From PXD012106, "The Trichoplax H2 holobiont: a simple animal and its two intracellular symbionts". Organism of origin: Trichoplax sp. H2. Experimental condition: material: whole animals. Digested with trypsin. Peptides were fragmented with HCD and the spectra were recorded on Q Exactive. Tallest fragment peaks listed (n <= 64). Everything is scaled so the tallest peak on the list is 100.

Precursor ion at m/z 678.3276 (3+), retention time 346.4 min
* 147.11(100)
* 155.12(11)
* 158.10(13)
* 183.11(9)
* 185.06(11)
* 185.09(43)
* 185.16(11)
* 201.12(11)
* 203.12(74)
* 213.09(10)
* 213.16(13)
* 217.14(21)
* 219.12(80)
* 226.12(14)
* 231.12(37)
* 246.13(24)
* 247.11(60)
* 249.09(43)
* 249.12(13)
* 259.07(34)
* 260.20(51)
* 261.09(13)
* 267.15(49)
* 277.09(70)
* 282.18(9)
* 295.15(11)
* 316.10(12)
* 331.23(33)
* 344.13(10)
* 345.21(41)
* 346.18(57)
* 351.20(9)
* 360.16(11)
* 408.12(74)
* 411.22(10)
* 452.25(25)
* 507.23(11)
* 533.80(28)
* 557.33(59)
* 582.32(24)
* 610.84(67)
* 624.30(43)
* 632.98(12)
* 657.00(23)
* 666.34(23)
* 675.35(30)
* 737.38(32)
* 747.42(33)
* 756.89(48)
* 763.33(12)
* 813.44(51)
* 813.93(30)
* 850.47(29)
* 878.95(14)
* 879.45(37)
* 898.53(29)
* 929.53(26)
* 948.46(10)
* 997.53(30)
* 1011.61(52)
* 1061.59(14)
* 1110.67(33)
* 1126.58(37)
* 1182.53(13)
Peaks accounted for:
147.11 → y1 +K
260.20 → y2 +I
331.23 → y3 +A
929.53 → y9
533.80 → y10^2+ +H
582.32 → y11^2+ +P
610.84 → y12^2+ +G
675.35 → y13^2+ +E
756.89 → y14^2+ +Y
813.44 → y15^2+ +L
878.95 → y16^2+ +M
277.09 → b2 +M(ox)E
408.12 → b3 +M
666.34 → y13-H2O^2+
213.09 → b2-CH4SO
259.07 → b2-H2O
344.13 → b3-CH4SO
249.09 → a2
657.00 → precursor-CH4SO^3+
Shortlist:
- M(ox)EMLYEGPHDDALALAIK - 0.95
Formula: C89H141N21O29S2; Mass error: -1.8 ppm; Intensity explained: 39%; Bond coverage: 11 of 17; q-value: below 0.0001; Protein match: Tr-type G domain-containing protein (TRIADDRAFT_37398, B3RSP1)
Apparently also in the isolation window: MVEFILGDTGFK [z=2] - b2 231.12, y3 351.20, b3 360.16, y4 452.25, b4 507.23, y6 624.30, y7 737.38, y8 850.47, y9 997.53, y10 1126.58